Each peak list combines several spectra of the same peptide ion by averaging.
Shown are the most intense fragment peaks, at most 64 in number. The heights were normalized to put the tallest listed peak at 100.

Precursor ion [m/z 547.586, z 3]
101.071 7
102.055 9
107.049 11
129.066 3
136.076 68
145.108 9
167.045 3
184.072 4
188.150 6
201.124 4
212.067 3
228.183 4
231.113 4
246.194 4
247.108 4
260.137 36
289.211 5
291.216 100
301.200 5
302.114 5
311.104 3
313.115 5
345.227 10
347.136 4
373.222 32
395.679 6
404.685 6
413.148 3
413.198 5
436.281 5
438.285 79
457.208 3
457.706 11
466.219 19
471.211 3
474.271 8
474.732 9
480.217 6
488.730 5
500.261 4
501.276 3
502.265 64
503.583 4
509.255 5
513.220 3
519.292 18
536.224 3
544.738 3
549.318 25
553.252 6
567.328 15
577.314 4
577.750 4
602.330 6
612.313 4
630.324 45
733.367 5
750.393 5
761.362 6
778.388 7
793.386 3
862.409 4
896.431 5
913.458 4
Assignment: [iTRAQ4plex]-DIEQYS[Phospho]NEFK[iTRAQ4plex] (prob. 0.99)
Modifications: an iTRAQ 4-plex tag on the N-terminus, phosphorylation on S6 and an iTRAQ 4-plex tag on K10 | Share of listed intensity explained: 69% | Bond coverage: 8 of 9 | Residues the ladder does not order: S6-N7
Annotation: {"291.216": "y(1)", "438.285": "y(2)", "136.076": "immonium Y", "502.265": "b(3)", "630.324": "b(4)", "260.137": "b(1)", "373.222": "b(2)", "549.318": "y(3)-H2O", "567.328": "y(3)", "345.227": "a(2)", "145.108": "cleaved tag", "102.055": "immonium E", "474.271": "a(3)", "101.071": "immonium Q", "602.330": "a(4)", "750.393": "y(5)-H3PO4", "612.313": "b(4)-H2O", "913.458": "y(6)-H3PO4", "862.409": "b(6)-H3PO4", "793.386": "b(5)"}

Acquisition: This one is from Plasmodium falciparum. Acquired with HCD fragmentation.